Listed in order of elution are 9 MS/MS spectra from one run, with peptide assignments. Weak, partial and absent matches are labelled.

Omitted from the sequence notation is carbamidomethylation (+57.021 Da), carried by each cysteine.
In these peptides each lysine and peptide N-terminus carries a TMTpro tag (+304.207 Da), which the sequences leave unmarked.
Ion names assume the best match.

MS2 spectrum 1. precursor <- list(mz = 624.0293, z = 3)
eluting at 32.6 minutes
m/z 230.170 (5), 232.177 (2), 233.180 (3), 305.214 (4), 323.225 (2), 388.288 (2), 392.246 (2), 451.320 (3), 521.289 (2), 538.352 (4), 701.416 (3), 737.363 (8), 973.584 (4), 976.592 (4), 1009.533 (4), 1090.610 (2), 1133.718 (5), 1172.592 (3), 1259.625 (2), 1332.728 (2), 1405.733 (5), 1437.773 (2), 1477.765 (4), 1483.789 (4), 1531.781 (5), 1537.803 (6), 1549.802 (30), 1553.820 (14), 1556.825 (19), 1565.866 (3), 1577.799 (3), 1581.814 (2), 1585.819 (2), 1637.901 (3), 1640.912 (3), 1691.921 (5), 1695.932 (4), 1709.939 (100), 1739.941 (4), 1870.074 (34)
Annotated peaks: 451.320 is y1; 538.352 is y2; 701.416 is y3; 1133.718 is y4; 392.246 is b1; 521.289 is b2; 737.363 is b4; 1332.728 is b6; 1870.074 is parent; 305.214 is whole tag
Best match: SETDKYSK
How sure: probable, 90%
Other candidates: nothing close
Mods: only the fixed ones
Formula: C64[13C]21H139N13[15N]6O26
Species: Rattus norvegicus
Measured neutral mass: 1869.066 Da
Stretches of unproven order: T3-D4

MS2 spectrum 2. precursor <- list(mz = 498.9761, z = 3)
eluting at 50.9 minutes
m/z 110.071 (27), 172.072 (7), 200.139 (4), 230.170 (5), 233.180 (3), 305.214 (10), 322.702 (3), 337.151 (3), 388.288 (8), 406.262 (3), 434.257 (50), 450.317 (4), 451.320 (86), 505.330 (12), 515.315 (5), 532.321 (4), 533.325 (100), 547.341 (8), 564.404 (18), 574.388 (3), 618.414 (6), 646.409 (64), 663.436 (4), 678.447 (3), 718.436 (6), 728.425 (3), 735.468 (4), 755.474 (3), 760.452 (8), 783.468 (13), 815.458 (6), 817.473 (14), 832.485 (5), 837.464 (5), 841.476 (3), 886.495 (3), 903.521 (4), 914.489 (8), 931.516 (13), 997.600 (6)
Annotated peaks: 451.320 is y1; 564.404 is y2; 678.447 is y3; 735.468 is y4; 434.257 is b1; 533.325 is b2; 646.409 is b3; 760.452 is b4; 817.473 is b5; 931.516 is b6; 718.436 is y4-NH3; 832.485 is y5-NH3; 515.315 is b2-H2O; 914.489 is b6-NH3; 406.262 is a1; 505.330 is a2; 618.414 is a3; 903.521 is a6; 172.072 is int(NG); 305.214 is whole tag
Best match: EVINGNIK
How sure: secure, 99%
Other candidates: nothing close
Mods: only the fixed ones
Formula: C54[13C]14H117N13[15N]4O19
Species: Rattus norvegicus
Measured neutral mass: 1493.906 Da
Stretches of unproven order: none

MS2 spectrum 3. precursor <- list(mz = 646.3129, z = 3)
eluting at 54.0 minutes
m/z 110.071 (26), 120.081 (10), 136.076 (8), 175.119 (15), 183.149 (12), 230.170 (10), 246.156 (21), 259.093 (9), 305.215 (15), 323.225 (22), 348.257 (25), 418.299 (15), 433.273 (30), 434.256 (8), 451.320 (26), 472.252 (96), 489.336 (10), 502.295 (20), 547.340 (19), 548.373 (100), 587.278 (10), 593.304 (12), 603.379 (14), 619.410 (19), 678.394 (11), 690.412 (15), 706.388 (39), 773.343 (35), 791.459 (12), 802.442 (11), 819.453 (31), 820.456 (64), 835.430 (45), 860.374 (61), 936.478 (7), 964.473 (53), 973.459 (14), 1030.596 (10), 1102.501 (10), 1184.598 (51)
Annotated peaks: 175.119 is y1; 246.156 is y2; 472.252 is y4; 587.278 is y5; 773.343 is y7; 860.374 is y8; 973.459 is y9; 1102.501 is y10; 433.273 is b1; 593.304 is b2; 706.388 is b3; 835.430 is b4; 964.473 is b5; 678.394 is a3; 936.478 is a5; 259.093 is int(EE); 305.215 is whole tag
Best match: QCLEELSGEDPEAR
How sure: secure, 99%
Other candidates: nothing close
Mods: only the fixed ones
Formula: C73[13C]7H130N20[15N]2O31S
Species: Rattus norvegicus
Measured neutral mass: 1935.917 Da
Stretches of unproven order: G8-E9, P11-E12
Apparently also in the isolation window: LANSEPIGTQAPK, charge 3, m/z 645.38; its peaks: 451.320 is y1; 489.336 is b2; 548.373 is y2; 603.379 is b3; 619.410 is y3; 690.412 is b4; 819.453 is b5

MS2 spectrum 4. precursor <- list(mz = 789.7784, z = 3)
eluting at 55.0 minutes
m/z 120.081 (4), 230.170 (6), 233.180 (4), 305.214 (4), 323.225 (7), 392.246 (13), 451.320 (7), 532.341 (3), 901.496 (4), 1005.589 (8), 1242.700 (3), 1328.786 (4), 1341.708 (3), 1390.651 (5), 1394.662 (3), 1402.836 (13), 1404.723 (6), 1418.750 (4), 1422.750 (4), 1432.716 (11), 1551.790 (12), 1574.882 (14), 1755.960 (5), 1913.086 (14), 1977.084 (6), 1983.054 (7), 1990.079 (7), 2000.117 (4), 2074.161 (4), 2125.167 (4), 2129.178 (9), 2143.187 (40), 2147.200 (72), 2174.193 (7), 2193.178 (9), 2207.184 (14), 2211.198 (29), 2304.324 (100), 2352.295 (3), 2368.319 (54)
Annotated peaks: 451.320 is y1; 1005.589 is y6; 1402.836 is y9; 392.246 is b1; 901.496 is b6-CH4SO; 305.214 is whole tag
Best match: SPLTM[Oxidation]DQIRPNTELK
How sure: probable, 90%
Other candidates: nothing close
Mods: oxidation on M5
Formula: C90[13C]14H177N23[15N]4O32S
Species: Rattus norvegicus
Measured neutral mass: 2366.313 Da
Stretches of unproven order: P2-D6, Q7-R9, P10-L14

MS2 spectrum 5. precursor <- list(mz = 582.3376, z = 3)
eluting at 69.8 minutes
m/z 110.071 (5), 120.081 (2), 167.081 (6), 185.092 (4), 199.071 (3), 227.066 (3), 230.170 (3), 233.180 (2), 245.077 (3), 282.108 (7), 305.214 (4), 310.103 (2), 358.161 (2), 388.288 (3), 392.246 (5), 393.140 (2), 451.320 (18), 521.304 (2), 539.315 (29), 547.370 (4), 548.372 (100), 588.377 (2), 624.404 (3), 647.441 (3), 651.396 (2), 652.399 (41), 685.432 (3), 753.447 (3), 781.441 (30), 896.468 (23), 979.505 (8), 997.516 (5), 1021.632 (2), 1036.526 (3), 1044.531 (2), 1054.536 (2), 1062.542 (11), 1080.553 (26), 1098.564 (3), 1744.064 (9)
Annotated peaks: 451.320 is y1; 548.372 is y2; 647.441 is y3; 392.246 is b1; 539.315 is b2; 652.399 is b3; 781.441 is b4; 896.468 is b5; 997.516 is b6; 1098.564 is b7; 521.304 is b2-H2O; 979.505 is b6-H2O; 1080.553 is b7-H2O; 624.404 is a3; 753.447 is a4; 227.066 is int(ED-H2O); 245.077 is int(ED); 358.161 is int(LED); 120.081 is immonium F; 305.214 is whole tag
Best match: SFLEDTTVPK
How sure: secure, 99%
Other candidates: nothing close
Mods: only the fixed ones
Formula: C67[13C]14H131N13[15N]4O24
Species: Rattus norvegicus
Measured neutral mass: 1743.991 Da
Stretches of unproven order: none

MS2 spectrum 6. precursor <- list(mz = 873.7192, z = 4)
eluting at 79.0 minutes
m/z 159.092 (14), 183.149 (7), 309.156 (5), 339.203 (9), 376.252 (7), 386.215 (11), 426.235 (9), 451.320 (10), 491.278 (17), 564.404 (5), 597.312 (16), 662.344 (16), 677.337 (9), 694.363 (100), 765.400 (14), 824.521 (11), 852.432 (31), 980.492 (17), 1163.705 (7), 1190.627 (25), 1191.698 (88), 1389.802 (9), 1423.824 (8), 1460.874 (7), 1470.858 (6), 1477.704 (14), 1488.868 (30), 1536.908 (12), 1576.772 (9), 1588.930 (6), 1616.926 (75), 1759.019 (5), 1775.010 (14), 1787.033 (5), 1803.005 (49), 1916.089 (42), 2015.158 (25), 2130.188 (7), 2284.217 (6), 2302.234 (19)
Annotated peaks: 451.320 is y1; 564.404 is y2; 824.521 is y4; 376.252 is b1; 1423.824 is b11; 1536.908 is b12; 1616.926 is b13-NH3
Best match: ALVVTIQEAHGLPVM[Oxidation]DGQTQGSDPYIK
How sure: uncertain, 60%
Other candidates: nothing close
Measured neutral mass: 3490.848 Da

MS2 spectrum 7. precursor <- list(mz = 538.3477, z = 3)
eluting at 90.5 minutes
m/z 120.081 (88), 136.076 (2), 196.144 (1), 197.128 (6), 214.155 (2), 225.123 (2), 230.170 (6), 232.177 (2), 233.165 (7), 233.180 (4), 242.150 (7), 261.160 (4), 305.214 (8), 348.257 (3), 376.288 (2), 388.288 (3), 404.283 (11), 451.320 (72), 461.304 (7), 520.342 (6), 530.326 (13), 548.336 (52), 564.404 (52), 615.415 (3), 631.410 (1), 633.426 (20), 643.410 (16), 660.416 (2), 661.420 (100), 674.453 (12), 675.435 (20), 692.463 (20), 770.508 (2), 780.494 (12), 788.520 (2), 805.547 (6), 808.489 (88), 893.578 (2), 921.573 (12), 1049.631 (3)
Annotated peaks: 451.320 is y1; 564.404 is y2; 692.463 is y3; 805.547 is y4; 404.283 is b1; 461.304 is b2; 548.336 is b3; 661.420 is b4; 808.489 is b5; 921.573 is b6; 1049.631 is b7; 674.453 is y3-H2O; 675.435 is y3-NH3; 788.520 is y4-NH3; 530.326 is b3-H2O; 643.410 is b4-H2O; 376.288 is a1; 520.342 is a3; 633.426 is a4; 780.494 is a5; 893.578 is a6; 214.155 is int(LQ-CO); 233.165 is int(IF-CO); 242.150 is int(LQ); 261.160 is int(IF); 120.081 is immonium F; 305.214 is whole tag
Best match: VGSIFLQLK
How sure: secure, 99%
Other candidates: nothing close
Mods: only the fixed ones
Formula: C64[13C]14H131N13[15N]4O18
Species: Rattus norvegicus
Measured neutral mass: 1612.021 Da
Stretches of unproven order: none

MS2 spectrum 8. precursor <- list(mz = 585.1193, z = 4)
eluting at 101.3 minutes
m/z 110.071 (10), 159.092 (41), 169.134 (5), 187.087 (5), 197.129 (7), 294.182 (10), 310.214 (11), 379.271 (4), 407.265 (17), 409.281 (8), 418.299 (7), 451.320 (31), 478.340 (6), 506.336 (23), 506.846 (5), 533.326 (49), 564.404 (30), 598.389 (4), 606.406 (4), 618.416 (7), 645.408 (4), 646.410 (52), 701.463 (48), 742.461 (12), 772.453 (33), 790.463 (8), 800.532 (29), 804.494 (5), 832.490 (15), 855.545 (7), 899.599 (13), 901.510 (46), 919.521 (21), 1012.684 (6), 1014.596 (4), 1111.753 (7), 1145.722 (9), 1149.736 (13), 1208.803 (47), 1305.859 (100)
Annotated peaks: 451.320 is y1; 564.404 is y2; 701.463 is y3; 800.532 is y4; 899.599 is y5; 1012.684 is y6; 506.846 is y6^2+; 1111.753 is y7; 1208.803 is y8; 1305.859 is y9; 418.299 is b1; 533.326 is b2; 646.410 is b3; 832.490 is b4; 919.521 is b5; 901.510 is b5-H2O; 1014.596 is b6-H2O; 618.416 is a3; 804.494 is a4; 169.134 is int(PV-CO); 197.129 is int(PV); 294.182 is int(PPV); 310.214 is int(PVL); 407.265 is int(LPPV); 409.281 is int(PVLV); 506.336 is int(PPVLV); 645.408 is int(PVLVVH); 110.071 is immonium H; 159.092 is immonium W
Best match: LDLWSLPPVLVVHLK
How sure: secure, 99%
Other candidates: nothing close
Mods: only the fixed ones
Formula: C101[13C]14H187N21[15N]4O25
Species: Rattus norvegicus
Measured neutral mass: 2336.448 Da
Stretches of unproven order: none

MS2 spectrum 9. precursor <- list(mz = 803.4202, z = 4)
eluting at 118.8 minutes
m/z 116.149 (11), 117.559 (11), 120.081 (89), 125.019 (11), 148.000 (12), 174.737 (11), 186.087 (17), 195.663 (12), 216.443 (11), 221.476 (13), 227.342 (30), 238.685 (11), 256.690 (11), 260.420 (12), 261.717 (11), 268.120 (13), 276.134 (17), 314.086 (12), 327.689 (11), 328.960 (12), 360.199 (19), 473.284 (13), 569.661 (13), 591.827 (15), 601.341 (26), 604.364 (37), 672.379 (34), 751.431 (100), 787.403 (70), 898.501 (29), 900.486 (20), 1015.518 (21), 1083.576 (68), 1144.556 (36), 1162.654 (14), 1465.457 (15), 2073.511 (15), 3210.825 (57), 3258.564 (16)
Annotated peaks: 360.199 is y3; 473.284 is y4; 601.341 is y6; 672.379 is y7; 787.403 is y8; 900.486 is y9; 1015.518 is y10; 1144.556 is y11; 604.364 is b3; 751.431 is b4; 898.501 is b5; 1083.576 is b7; 186.087 is int(QG); 276.134 is int(FQ); 120.081 is immonium F
Best match: VAEFFQGVDVIVNASSVEDIDAGAIGQR
How sure: probable, 90%
Other candidates: nothing close
Mods: only the fixed ones
Formula: C135[13C]7H225N35[15N]2O47
Species: Rattus norvegicus
Measured neutral mass: 3209.652 Da
Stretches of unproven order: V1-E3, Q6-G7, V8-V17, G23-A24, G26-R28

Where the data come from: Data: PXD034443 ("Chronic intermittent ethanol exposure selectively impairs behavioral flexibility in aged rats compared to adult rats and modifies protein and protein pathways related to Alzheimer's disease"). The sample under study is from Rattus norvegicus. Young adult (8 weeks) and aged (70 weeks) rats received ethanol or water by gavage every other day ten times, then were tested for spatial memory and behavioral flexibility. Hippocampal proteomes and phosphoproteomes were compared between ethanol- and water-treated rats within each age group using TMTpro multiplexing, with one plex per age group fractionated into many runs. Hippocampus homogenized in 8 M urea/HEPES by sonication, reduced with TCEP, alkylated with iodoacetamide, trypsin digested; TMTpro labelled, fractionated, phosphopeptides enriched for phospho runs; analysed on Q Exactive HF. The sample: material: hippocampus; time: aged (70 weeks old at start); tmt mix: ethanol gavage and water gavage rats; fraction: 4. Digestion protease: trypsin. The data come from Q Exactive HF.